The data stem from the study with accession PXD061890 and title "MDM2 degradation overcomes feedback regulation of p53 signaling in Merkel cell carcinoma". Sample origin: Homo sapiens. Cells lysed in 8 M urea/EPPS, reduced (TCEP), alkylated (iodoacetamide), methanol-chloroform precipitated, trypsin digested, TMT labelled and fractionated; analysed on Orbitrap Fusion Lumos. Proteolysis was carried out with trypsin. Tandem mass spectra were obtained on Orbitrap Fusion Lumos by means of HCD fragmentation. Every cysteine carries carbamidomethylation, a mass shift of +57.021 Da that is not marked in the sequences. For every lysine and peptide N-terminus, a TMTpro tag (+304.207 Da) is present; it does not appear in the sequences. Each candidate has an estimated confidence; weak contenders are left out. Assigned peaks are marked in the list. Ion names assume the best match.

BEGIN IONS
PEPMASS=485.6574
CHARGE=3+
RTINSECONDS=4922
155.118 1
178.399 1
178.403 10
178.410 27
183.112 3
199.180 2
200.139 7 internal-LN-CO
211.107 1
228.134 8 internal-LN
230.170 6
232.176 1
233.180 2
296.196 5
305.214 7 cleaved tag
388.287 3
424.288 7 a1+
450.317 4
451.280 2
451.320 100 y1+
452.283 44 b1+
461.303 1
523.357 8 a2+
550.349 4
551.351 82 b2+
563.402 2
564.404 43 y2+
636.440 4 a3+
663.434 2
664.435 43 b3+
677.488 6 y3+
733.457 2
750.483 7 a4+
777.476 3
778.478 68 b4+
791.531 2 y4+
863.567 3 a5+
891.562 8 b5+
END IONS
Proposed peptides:
#1 FVLNLIK (99%)
Modified residues: only the fixed ones
Elemental formula: C58[13C]14H121N11[15N]4O15
Share of listed intensity explained: 84%
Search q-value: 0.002
Organism: Homo sapiens
Observed mass: 1453.950 Da
Stretches of unproven order: none